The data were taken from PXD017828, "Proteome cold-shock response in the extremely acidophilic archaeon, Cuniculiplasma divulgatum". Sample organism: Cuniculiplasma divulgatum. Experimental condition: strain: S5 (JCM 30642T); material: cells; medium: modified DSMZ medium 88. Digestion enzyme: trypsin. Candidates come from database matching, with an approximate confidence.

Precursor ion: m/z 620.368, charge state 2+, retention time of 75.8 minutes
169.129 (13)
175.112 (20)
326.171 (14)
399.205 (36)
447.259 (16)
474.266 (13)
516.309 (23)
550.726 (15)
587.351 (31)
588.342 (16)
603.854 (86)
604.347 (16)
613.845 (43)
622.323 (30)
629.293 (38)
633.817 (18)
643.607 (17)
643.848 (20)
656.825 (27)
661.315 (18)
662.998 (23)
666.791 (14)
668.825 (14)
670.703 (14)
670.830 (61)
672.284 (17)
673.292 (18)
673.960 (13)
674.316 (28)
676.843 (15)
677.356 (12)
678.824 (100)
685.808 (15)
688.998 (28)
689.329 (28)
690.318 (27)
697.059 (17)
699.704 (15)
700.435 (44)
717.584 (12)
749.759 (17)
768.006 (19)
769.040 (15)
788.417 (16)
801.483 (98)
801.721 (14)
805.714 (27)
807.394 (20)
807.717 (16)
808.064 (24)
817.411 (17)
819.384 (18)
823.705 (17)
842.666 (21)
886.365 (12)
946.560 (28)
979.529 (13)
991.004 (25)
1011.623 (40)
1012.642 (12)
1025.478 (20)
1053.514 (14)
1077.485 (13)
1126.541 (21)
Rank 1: IDPLTIIEAVR
Probability: 99%
Chemical formula: C56H98N14O17 | Calculated monoisotopic mass: 1238.7234 Da | Intensity explained: 15% | Cleavages seen: 6 of 10 | Order not shown by the fragments: I1-D2, E8-R11
Peaks accounted for: y4 = 474.266, y5 +I = 587.351, y6 +I = 700.435, y7 +T = 801.483, y9 +PL = 1011.623, b3 +IDP = 326.171